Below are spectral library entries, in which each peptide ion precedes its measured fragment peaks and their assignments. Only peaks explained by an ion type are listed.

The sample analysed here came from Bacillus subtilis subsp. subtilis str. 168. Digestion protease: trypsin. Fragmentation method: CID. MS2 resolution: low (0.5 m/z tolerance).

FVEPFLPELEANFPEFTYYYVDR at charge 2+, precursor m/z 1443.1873
552.25   56 = y(4)
620.42   22 = b(5)
697.39   25 = y(5)-H2O
705.44   36 = a(6)
733.50   194 = b(6)
734.38   26 = b(6) isotope
878.51   57 = y(6)
879.53   34 = y(6) isotope
979.58   116 = y(7)
980.55   33 = y(7) isotope
1072.73   28 = b(9)
1077.31   236 = y(17) 2+
1126.57   85 = y(8)
1127.55   38 = y(8) isotope
1133.93   80 = y(18) 2+
1201.74   87 = b(10)
1202.77   19 = b(10) isotope
1255.88   999 = y(20) 2+
1272.80   46 = b(11)
1273.82   24 = b(11) isotope
1320.17   98 = y(21) 2+
1334.73   30 = y(10)-H2O
1352.68   897 = y(10)
1353.70   328 = y(10) isotope
1386.97   112 = b(12)
1387.82   34 = b(12) isotope
1499.71   308 = y(11)
1500.87   182 = y(11) isotope
1515.99   36 = b(13)-H2O
1516.96   42 = b(13)-NH3
1517.77   25 = b(13)-NH3 isotope
1533.91   278 = b(13)
1534.85   92 = b(13) isotope
1613.86   179 = y(12)
1614.85   121 = y(12) isotope
1684.80   254 = y(13)
1685.96   174 = y(13) isotope
1795.95   29 = y(14)-H2O
1814.02   199 = y(14)
1814.96   99 = y(14) isotope
1907.10   31 = b(16)
1908.07   44 = b(16) isotope
1927.02   80 = y(15)
1928.07   63 = y(15) isotope
Match probability: 0.99

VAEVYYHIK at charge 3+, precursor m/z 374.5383
143.13   54 = a(2)
171.06   100 = b(2)
362.36   34 = y(5) 2+
411.85   76 = y(6) 2+
467.40   523 = y(7)-H2O 2+
476.37   491 = y(7) 2+
512.06   999 = y(8) 2+
560.41   26 = y(4)
561.34   12 = y(4) isotope
723.45   39 = y(5)
724.56   14 = y(5) isotope
Match probability: 0.99

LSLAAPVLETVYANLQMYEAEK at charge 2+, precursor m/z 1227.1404
438.41   29 = b(5)-H2O
634.52   47 = b(7)-H2O
639.37   82 = y(5)
652.58   39 = b(7)
770.54   122 = y(6)
771.52   59 = y(6) isotope
876.64   33 = b(9)-H2O
881.57   39 = y(7)-NH3
898.51   123 = y(7)
899.62   26 = y(7) isotope
999.87   169 = y(17) 2+
1011.64   116 = y(8)
1012.65   46 = y(8) isotope
1035.43   143 = y(18) 2+
1076.80   168 = b(11)-H2O
1077.81   38 = b(11)-H2O isotope
1094.84   99 = b(11)
1095.79   26 = b(11) isotope
1125.59   439 = y(9)
1126.59   245 = y(9) isotope
1127.32   35 = y(20) 2+
1179.72   41 = y(10)-NH3
1196.71   462 = y(10)
1197.73   203 = y(10) isotope
1239.90   58 = b(12)-H2O
1257.81   88 = b(12)
1329.03   40 = b(13)
1329.96   39 = b(13) isotope
1359.81   999 = y(11)
1360.87   418 = y(11) isotope
1459.02   128 = y(12)
1556.15   59 = b(15)
1557.07   52 = b(15) isotope
1560.05   370 = y(13)
1561.03   149 = y(13) isotope
1671.91   32 = y(14)-NH3
1684.12   42 = b(16)
1685.00   26 = b(16) isotope
1688.95   207 = y(14)
1690.08   112 = y(14) isotope
1802.07   154 = y(15)
1803.16   75 = y(15) isotope
1815.22   34 = b(17)
1901.20   29 = y(16)
1998.14   388 = y(17)
1999.12   337 = y(17) isotope
Match probability: 0.99